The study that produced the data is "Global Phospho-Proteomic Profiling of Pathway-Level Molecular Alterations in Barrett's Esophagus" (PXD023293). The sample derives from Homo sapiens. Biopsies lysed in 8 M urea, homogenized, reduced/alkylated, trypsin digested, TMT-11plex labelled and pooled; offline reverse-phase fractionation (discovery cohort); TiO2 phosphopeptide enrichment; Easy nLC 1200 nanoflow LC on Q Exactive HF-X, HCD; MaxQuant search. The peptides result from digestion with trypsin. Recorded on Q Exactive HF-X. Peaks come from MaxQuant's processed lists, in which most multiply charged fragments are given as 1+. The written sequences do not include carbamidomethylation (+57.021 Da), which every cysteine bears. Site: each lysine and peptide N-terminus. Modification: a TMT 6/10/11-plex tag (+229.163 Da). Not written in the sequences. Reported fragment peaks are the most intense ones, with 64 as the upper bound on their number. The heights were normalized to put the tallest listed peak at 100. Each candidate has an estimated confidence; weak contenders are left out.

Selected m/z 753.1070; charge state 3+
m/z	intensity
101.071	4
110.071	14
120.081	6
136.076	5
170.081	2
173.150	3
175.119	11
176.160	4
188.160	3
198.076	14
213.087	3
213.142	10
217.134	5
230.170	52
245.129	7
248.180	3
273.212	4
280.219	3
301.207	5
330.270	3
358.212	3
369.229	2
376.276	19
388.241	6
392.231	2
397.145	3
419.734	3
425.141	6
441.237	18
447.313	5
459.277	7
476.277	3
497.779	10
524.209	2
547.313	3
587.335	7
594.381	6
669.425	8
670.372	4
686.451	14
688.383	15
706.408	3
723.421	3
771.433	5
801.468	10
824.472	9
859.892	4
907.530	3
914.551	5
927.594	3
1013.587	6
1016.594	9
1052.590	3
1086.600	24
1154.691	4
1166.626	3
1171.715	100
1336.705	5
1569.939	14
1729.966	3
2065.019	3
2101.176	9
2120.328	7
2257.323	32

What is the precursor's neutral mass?
2256.299 Da, i.e. (m/z − 1.00728) × 3.

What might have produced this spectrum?
ASAQTLLGDPFLQPGKR [99%]

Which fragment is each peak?
imm(Q): 101.071
imm(F): 120.081
y1: 175.119
int(DP): 213.087
int(PF-CO): 217.134
whole tag: 230.170
int(PF): 245.129
a1: 273.212
b1: 301.207
int(PFL): 358.212
b2: 388.241
b3: 459.277
b4: 587.335
y4-NH3: 669.425
b5-H2O: 670.372
y4: 686.451
b5: 688.383
b6: 801.468
b7: 914.551
y6: 927.594
b9: 1086.600
y8-NH3: 1154.691
b10-NH3: 1166.626
y8: 1171.715
y12: 1569.939

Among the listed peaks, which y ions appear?
y1, y4, y6, y8 and y12.

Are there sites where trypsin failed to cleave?
Total missed: 1 (after K16).

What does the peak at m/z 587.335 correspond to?
Peak m/z 587.335 -> b4: the first 4 residues (ASAQ), charge 1+.

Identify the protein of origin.
Mitogen-activated protein kinase kinase kinase 6 (MAP3K6, O95382), residues 895 to 911.